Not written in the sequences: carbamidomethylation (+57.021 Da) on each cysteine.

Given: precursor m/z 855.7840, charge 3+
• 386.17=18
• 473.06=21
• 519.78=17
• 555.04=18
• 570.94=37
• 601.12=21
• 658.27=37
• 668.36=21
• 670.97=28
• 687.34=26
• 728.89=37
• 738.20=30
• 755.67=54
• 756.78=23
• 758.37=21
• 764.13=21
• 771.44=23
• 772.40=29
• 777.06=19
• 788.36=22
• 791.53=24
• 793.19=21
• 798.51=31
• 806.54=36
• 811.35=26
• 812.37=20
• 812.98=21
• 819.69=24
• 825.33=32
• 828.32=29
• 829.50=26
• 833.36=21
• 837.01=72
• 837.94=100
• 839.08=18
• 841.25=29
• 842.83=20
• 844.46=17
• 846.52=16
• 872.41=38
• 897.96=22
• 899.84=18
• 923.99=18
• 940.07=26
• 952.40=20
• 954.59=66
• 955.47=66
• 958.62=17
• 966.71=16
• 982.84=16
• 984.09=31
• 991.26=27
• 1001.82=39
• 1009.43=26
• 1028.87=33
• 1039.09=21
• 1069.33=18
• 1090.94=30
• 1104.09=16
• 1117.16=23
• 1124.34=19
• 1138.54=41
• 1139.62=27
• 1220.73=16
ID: AMIQQDPSLLNTILQQIGQSNPR (prob. 90%)
Modifications: none | Chemical formula: C109H185N33O36S | Error: -3.1 ppm | Explained intensity: 23% | Neutral mass: 2564.330 Da
Peak annotations: 954.59 b17²⁺, 1138.54 b21-H2O²⁺, 570.94 y10²⁺, 658.27 y6, 1090.94 b20²⁺, 940.07 y17²⁺, 1009.43 y9-H2O, 687.34 b6, 791.53 y14²⁺, 771.44 y7, 897.96 b16²⁺, 601.12 y5, 473.06 y4, 386.17 y3

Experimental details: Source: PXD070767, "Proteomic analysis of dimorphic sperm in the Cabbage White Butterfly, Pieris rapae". Organism(s): Pieris rapae rapae. Digestion was done with trypsin. Mass spectrometer Orbitrap Fusion Lumos, fragmentation CID. Fragment tolerance: 0.5 m/z.